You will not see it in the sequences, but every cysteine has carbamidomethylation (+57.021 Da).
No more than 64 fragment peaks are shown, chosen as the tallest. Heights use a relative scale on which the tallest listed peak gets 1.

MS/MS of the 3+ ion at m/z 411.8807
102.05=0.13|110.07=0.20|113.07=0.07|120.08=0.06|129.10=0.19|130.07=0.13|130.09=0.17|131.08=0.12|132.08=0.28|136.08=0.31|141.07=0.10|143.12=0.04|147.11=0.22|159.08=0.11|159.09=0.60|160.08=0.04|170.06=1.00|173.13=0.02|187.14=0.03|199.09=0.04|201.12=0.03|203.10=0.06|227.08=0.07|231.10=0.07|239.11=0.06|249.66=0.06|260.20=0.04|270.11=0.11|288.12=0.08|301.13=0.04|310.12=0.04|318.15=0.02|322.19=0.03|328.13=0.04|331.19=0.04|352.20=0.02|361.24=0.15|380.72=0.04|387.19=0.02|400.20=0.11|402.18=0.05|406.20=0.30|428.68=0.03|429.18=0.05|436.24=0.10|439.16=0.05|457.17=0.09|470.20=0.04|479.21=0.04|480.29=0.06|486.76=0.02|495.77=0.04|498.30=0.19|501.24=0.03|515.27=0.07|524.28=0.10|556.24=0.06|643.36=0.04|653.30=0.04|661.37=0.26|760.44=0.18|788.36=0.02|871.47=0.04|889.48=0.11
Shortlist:
* WGTEVYHTLK: almost certain, 99%
PTMs: none | Chemical formula: C58H84N14O16 | Calculated mass: 1232.6190 Da | Precursor mass error: +1.1 ppm | Bonds covered: 9 of 9 | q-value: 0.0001 | Observed mass: 1232.620 Da
Explained peaks:
  147.11 y1
  260.20 y2
  361.24 y3
  498.30 y4
  249.66 y4²⁺
  661.37 y5
  331.19 y5²⁺
  760.44 y6
  380.72 y6²⁺
  889.48 y7
  495.77 y8²⁺
  524.28 y9²⁺
  129.10 y1-H2O
  130.09 y1-NH3
  480.29 y4-H2O
  643.36 y5-H2O
  322.19 y5-H2O²⁺
  871.47 y7-H2O
  436.24 y7-H2O²⁺
  486.76 y8-H2O²⁺
  515.27 y9-H2O²⁺
  406.20 parent-NH3³⁺
  131.08 int GT-CO
  141.07 int GT-H2O
  159.08 int GT
  203.10 int TE-CO
  231.10 int TE
  239.11 int HT
  270.11 int GTE-H2O
  288.12 int GTE
  301.13 int YH
  352.20 int HTL
  387.19 int GTEV
  400.20 int VYH
  402.18 int YHT
  501.24 int VYHT
  102.05 E immonium
  110.07 H immonium
  136.08 Y immonium
  159.09 W immonium

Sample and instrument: enzyme=trypsin. Acquisition: HCD on Orbitrap Exploris 480.